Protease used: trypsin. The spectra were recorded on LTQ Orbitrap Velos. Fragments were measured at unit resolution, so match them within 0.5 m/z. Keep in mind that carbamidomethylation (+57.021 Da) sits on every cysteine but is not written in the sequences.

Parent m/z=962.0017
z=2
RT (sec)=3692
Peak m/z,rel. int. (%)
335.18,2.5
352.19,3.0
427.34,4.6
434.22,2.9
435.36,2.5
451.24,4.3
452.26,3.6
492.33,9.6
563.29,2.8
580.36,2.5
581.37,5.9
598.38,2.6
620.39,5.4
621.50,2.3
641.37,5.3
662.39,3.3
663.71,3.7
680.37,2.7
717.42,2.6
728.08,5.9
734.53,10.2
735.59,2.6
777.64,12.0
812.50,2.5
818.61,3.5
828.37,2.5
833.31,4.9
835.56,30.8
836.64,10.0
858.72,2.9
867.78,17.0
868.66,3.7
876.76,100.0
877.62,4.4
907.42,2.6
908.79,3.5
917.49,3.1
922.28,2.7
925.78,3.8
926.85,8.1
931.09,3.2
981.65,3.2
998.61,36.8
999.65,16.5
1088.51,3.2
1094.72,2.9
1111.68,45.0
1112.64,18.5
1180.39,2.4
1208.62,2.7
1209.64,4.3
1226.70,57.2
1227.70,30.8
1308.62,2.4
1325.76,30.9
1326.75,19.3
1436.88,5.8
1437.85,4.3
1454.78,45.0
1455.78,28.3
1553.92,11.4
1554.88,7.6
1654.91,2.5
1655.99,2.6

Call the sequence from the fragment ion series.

The precursor's neutral mass is 1921.989 Da, given m/z 962.0017 and charge 2+.

From a start of water plus a proton (19.018), the y ions read from the C-terminal end:
y(n) 435.36: +416.34 = residues not identified by this step
y(n) 492.33: +56.97 = G
y(n) 620.39: +128.06 = K/Q
y(n) 734.53: +114.14 = N
y(n) 835.56: +101.03 = T
y(n) 998.61: +163.05 = Y
y(n) 1111.68: +113.07 = L/I
y(n) 1226.70: +115.02 = D
y(n) 1325.76: +99.06 = V
y(n) 1454.78: +129.02 = E
y(n) 1553.92: +99.14 = V
y(n) 1654.91: +100.99 = T
Intact peptide (MH+) less the final y ion: 268.09 = a gap, perhaps H + M

b ions read from the N-terminal end; the starting point is a proton (1.007):
b(n) 598.38: +597.37 = residues not identified by this step
b(n) 812.50: +214.12 = a gap, perhaps D + V, or L/I + T
b(n) 1088.51: +276.01 = a gap, perhaps E + F, or E + M(+15.99), or L/I + Y

The steps fix (268.09 Da)TVEVDLYTN(K/Q)G(416.34 Da), where a mass stands for residues that they leave open. Leu and Ile weigh the same, so both are written L.

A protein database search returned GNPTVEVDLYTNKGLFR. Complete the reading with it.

268.09: GNP, 268.117 by calculation
416.34: LFR, 416.254 by calculation
The whole peptide comes to 1921.990 Da, against 1921.989 measured.

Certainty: 0.99
Marked peaks: b4-H2O (352.19); y3 (435.36); b5-H2O (451.24); y4 (492.33); b6-H2O (580.36); b6-NH3 (581.37); b6 (598.38); y5 (620.39); y5+i (621.50); b7-NH3 (680.37); y6-NH3 (717.42); y12^2 (728.08); y6 (734.53); y6+i (735.59); y13^2 (777.64); b8 (812.50); y7 (835.56); y7+i (836.64); y15-H2O^2 (867.78); y15^2 (876.76); b9-H2O (907.42); y8-NH3 (981.65); y8 (998.61); y8+i (999.65); b10 (1088.51); y9-NH3 (1094.72); y9 (1111.68); y9+i (1112.64); y10-H2O (1208.62); y10-NH3 (1209.64); y10 (1226.70); y10+i (1227.70); y11 (1325.76); y11+i (1326.75); y12-H2O (1436.88); y12 (1454.78); y12+i (1455.78); y13 (1553.92); y13+i (1554.88); y14 (1654.91); y14+i (1655.99)